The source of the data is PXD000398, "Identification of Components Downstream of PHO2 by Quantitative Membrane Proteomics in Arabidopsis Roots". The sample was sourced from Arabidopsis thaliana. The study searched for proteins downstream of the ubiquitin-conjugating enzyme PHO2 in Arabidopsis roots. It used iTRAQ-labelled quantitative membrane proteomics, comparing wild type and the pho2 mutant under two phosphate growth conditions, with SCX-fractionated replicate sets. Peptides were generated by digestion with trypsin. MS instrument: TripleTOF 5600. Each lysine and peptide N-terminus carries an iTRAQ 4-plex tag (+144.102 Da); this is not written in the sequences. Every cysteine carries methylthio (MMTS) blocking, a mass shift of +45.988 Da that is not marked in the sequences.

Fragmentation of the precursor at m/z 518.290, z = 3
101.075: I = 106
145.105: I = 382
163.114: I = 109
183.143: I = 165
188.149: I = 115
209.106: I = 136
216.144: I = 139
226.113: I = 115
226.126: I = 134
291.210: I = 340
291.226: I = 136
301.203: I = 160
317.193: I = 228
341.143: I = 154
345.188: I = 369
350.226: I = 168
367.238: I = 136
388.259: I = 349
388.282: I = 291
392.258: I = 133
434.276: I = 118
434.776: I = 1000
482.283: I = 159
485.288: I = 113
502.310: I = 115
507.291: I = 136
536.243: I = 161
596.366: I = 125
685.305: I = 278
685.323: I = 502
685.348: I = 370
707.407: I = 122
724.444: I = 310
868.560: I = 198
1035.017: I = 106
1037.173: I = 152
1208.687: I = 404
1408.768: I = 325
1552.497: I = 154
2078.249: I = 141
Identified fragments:
- 434.776: y6^2
- 685.323: b5
- 1208.687: y9
- 345.188: b2
- 291.210: y1
- 317.193: a2
- 868.560: y6
- 341.143: int. PQD
- 216.144: b1
- 188.149: a1
- 502.310: y3
- 485.288: y3-NH3
Peptide call: AEPQDPIRNPK
Confidence in the match: 0.99
PTMs: only the fixed ones
Molecular formula: C62[13C]6H113N19[15N]2O20
Calculated mass: 1551.8613 Da
Cleavages seen: 5 of 10
Measured neutral mass: 1551.848 Da
Order not fixed by the main ion series: P3-D5, P6-R8, N9-P10